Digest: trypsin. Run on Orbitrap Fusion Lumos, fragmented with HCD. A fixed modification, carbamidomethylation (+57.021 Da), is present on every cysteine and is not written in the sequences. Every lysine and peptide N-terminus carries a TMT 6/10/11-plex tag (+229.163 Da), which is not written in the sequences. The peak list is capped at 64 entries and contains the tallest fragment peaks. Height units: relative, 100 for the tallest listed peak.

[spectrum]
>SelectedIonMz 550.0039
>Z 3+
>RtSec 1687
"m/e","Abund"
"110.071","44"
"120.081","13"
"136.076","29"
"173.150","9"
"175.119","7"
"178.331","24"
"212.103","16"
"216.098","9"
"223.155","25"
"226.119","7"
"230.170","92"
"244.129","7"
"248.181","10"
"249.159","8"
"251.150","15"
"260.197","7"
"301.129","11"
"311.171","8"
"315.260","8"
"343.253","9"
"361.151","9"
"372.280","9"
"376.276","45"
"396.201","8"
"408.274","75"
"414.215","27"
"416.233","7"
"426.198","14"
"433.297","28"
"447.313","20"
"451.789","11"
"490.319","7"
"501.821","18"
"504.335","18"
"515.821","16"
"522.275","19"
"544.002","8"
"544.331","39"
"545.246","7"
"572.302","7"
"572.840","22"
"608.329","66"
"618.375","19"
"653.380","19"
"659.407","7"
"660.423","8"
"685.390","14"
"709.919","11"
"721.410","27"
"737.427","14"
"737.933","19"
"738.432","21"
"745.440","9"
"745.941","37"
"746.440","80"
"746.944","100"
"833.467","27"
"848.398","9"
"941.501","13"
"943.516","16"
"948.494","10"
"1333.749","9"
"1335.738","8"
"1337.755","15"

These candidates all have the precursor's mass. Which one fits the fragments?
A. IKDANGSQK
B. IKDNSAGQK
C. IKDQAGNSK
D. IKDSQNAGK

Candidate D. For the b and y ions, the match counts are 8 for A, 9 for B, 6 for C and 13 for D.

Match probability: 0.99
Explained peaks:
mz,ion
230.170,whole tag
315.260,a1
343.253,b1
376.276,y1
408.274,b3++
433.297,y2
451.789,b4++
504.335,y3
515.821,b5++
544.002,parent-H2O+++
544.331,parent-NH3+++
572.840,b6++
618.375,y4
653.380,y8++
746.440,y5
833.467,y6
948.494,y7